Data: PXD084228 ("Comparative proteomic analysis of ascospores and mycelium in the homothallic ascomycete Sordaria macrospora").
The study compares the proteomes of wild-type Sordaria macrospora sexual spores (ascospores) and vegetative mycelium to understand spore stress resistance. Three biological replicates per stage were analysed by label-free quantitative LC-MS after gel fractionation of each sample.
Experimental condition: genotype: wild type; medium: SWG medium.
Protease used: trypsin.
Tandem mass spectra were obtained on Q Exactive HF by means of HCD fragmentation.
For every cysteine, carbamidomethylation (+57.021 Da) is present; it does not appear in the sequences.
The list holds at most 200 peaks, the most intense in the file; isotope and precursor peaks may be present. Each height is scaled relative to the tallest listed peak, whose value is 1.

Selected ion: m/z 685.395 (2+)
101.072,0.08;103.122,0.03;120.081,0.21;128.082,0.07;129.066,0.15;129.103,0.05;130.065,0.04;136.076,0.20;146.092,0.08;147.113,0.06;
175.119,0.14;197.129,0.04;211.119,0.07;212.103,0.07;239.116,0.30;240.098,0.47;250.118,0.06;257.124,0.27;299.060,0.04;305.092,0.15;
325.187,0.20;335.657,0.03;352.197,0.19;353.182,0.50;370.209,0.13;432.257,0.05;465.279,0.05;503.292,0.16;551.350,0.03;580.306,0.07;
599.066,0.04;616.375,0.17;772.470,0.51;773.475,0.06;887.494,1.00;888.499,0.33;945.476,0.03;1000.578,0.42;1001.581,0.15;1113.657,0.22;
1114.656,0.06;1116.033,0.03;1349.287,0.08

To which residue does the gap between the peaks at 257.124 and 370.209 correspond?
Difference 113.085, in line with leucine or isoleucine (L/I) (residue mass 113.084).

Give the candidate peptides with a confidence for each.
* QQLLN[Deamidated]GVIAGLSR | 0.99

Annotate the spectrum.
175.119: y1 | 432.257: y4 | 503.292: y5 | 616.375: y6 | 772.470: y8 | 887.494: y9 | 1000.578: y10 | 1113.657: y11 | 257.124: b2 | 370.209: b3 | 239.116: b2-18 | 240.098: b2-17 | 352.197: b3-18 | 353.182: b3-17 | 465.279: b4-18 | 580.306: b5-18 | 101.072: a1 | 129.066: int(AG) | 773.475: y8+i | 888.499: y9+i | 1001.581: y10+i | 1114.656: y11+i

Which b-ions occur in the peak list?
b2 and b3.